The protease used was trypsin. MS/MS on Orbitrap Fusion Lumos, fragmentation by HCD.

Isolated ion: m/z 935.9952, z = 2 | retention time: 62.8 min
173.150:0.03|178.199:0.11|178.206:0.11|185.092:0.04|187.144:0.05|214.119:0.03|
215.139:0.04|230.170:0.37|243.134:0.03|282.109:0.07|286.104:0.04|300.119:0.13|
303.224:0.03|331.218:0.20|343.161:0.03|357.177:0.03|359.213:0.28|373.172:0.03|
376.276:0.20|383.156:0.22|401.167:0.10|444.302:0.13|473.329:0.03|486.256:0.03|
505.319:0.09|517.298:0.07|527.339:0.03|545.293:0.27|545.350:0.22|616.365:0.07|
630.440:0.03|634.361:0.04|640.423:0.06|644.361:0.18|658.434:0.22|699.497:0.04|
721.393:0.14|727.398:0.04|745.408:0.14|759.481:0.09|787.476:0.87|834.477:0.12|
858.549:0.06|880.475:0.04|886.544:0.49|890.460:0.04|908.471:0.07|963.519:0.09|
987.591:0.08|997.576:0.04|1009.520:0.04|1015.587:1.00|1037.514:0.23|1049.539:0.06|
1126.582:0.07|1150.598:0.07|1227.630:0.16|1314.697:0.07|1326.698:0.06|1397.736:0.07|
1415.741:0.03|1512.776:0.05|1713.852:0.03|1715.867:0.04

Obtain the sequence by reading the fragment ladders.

Converting the precursor at m/z 935.9952 (2+) to neutral mass gives 1869.976 Da.

y series, read from the C-terminus, starting from water plus a proton (19.018):
y1 376.276: +357.258 = K(+229.16)
y2 505.319: +129.043 = E
y3 634.361: +129.042 = E
y4 721.393: +87.032 = S
y5 834.477: +113.084 = L/I
y6 963.519: +129.042 = E
y7 1126.582: +163.063 = Y
y8 1227.630: +101.048 = T
y9 1326.698: +99.068 = V
y10 1512.776: +186.078 = W
Mass difference, last y ion to MH+: 358.21 = E with the terminal +229.16

The b-ion series, read from the N-terminus, with a start of 1.007 (one proton):
b1 359.213: +358.206 = E with the terminal +229.16
b2 545.293: +186.080 = W
b3 644.361: +99.068 = V
b4 745.408: +101.047 = T
b5 908.471: +163.063 = Y
b6 1037.514: +129.043 = E
b7 1150.598: +113.084 = L/I

matched_peptide = (tmt)-EWVTYEISEEK(tmt); calculated_mass = 1869.977 Da. These steps cannot tell L from I.

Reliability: 99%
Ions assigned: {"230.170": "cleaved tag", "359.213": "b1", "545.293": "b2", "1037.514": "b6", "376.276": "y1", "331.218": "a1", "644.361": "b3", "1227.630": "y8", "721.393": "y4", "745.408": "b4", "834.477": "y5", "963.519": "y6", "505.319": "y2", "1126.582": "y7", "517.298": "a2", "616.365": "a3", "1150.598": "b7", "908.471": "b5", "1326.698": "y9", "1512.776": "y10", "634.361": "y3", "890.460": "b5-H2O", "1009.520": "a6", "727.398": "b4-H2O", "880.475": "a5"}